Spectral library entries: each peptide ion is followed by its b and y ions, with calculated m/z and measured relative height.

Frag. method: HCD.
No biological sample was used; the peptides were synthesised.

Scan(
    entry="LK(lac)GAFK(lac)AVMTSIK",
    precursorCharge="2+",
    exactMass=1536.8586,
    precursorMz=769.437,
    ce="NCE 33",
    peaks=[(147.113, 166, "y1"), (260.197, 49, "y2"), (314.207, 356, "b2"), (347.229, 88, "y3"), (371.229, 387, "b3"), (442.266, 103, "b4"), (448.277, 177, "y4"), (548.807, 35, "y9^2+"), (579.317, 278, "y5"), (589.334, 35, "b5"), (678.385, 179, "y6"), (712.895, 50, "y12^2+"), (749.423, 339, "y7"), (949.539, 289, "y8"), (1096.607, 288, "y9"), (1167.644, 153, "y10"), (1224.666, 999, "y11")]
)

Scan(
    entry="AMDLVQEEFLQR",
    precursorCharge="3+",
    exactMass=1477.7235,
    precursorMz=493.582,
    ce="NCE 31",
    peaks=[(175.119, 497, "y1"), (203.085, 289, "b2"), (208.634, 19, "y3^2+"), (282.169, 114, "y4^2+"), (303.178, 561, "y2"), (318.112, 860, "b3"), (346.690, 5, "y5^2+"), (411.211, 23, "y6^2+"), (416.262, 815, "y3"), (431.196, 392, "b4"), (475.241, 138, "y7^2+"), (524.775, 17, "y8^2+"), (530.264, 238, "b5"), (563.330, 999, "y4"), (581.317, 2, "y9^2+"), (658.323, 55, "b6"), (692.373, 471, "y5"), (787.365, 61, "b7"), (821.415, 604, "y6"), (916.408, 32, "b8"), (949.474, 259, "y7"), (1048.542, 52, "y8"), (1063.476, 3, "b9")]
)

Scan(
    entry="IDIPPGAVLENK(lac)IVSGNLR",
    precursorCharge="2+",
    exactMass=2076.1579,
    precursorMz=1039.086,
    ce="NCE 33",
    peaks=[(175.119, 46, "y1"), (229.118, 41, "b2"), (288.203, 21, "y2"), (342.202, 13, "b3"), (439.255, 10, "b4"), (546.299, 73, "y5"), (645.368, 59, "y6"), (664.366, 32, "b7"), (758.452, 55, "y7"), (763.435, 12, "b8"), (819.962, 105, "y15^2+"), (868.489, 999, "y16^2+"), (958.568, 33, "y8"), (1072.611, 81, "y9"), (1201.654, 88, "y10"), (1314.738, 144, "y11"), (1413.806, 91, "y12"), (1484.843, 20, "y13"), (1541.865, 44, "y14"), (1638.917, 173, "y15"), (1735.970, 59, "y16")]
)

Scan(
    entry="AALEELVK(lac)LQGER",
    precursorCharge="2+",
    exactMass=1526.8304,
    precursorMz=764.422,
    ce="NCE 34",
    peaks=[(143.081, 93, "b2"), (175.119, 222, "y1"), (256.166, 213, "b3"), (304.162, 49, "y2"), (361.183, 370, "y3"), (385.208, 134, "b4"), (451.259, 16, "y7^2+"), (489.242, 371, "y4"), (507.801, 11, "y8^2+"), (514.251, 152, "b5"), (584.335, 14, "b10^2+"), (602.326, 567, "y5"), (627.335, 110, "b6"), (726.403, 48, "b7"), (802.442, 999, "y6"), (901.510, 971, "y7"), (926.519, 23, "b8"), (1014.594, 645, "y8"), (1143.637, 675, "y9"), (1272.679, 474, "y10"), (1385.763, 53, "y11")]
)

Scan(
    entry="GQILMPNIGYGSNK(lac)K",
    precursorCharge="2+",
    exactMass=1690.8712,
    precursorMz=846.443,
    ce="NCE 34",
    peaks=[(147.113, 52, "y1"), (186.087, 999, "b2"), (299.171, 718, "b3"), (347.229, 65, "y2"), (412.255, 136, "b4"), (461.272, 61, "y3"), (548.304, 106, "y4"), (575.299, 41, "y10^2+"), (605.325, 280, "y5"), (768.389, 106, "y6"), (825.410, 423, "y7"), (938.494, 144, "y8"), (1052.537, 61, "y9"), (1149.590, 929, "y10"), (1280.630, 177, "y11"), (1393.714, 63, "y12")]
)

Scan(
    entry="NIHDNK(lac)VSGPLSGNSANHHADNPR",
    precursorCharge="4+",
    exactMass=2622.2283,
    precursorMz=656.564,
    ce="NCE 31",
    peaks=[(175.119, 91, "y1"), (228.134, 41, "b2"), (272.172, 161, "y2"), (355.172, 183, "y6^2+"), (365.193, 105, "b3"), (386.215, 392, "y3"), (397.693, 434, "b6^2+"), (447.227, 35, "b7^2+"), (459.540, 61, "y13^3+"), (480.220, 111, "b4"), (480.723, 89, "y8^2+"), (490.743, 20, "b8^2+"), (501.242, 120, "y4"), (516.242, 96, "y9^2+"), (519.254, 142, "b9^2+"), (529.585, 154, "y15^3+"), (559.758, 215, "y10^2+"), (567.781, 175, "b10^2+"), (572.279, 281, "y5"), (577.603, 20, "y17^3+"), (593.287, 221, "b17^3+"), (594.263, 220, "b5"), (616.779, 127, "y11^2+"), (624.323, 32, "b11^2+"), (645.290, 403, "y12^2+"), (688.806, 748, "y13^2+"), (709.338, 236, "y6"), (715.346, 26, "y20^3+"), (745.348, 110, "y14^2+"), (793.875, 149, "y15^2+"), (794.379, 999, "b6"), (822.385, 160, "y16^2+"), (846.397, 74, "y7"), (865.901, 719, "y17^2+"), (893.448, 170, "b7"), (915.435, 46, "y18^2+"), (960.439, 100, "y8"), (980.480, 51, "b8"), (1031.477, 44, "y9"), (1037.501, 71, "b9"), (1118.509, 86, "y10"), (1119.518, 8, "b21^2+"), (1247.638, 7, "b11"), (1289.573, 67, "y12")]
)

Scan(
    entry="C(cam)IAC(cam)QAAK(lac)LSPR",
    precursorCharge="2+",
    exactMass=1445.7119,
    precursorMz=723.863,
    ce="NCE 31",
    peaks=[(175.119, 575, "y1"), (272.172, 751, "y2"), (274.122, 53, "b2"), (359.204, 999, "y3"), (407.743, 11, "y7^2+"), (472.288, 735, "y4"), (643.848, 10, "y11^2+"), (672.404, 532, "y5"), (743.441, 706, "y6"), (775.323, 20, "b7"), (814.478, 957, "y7"), (942.537, 704, "y8"), (1175.555, 10, "b10")]
)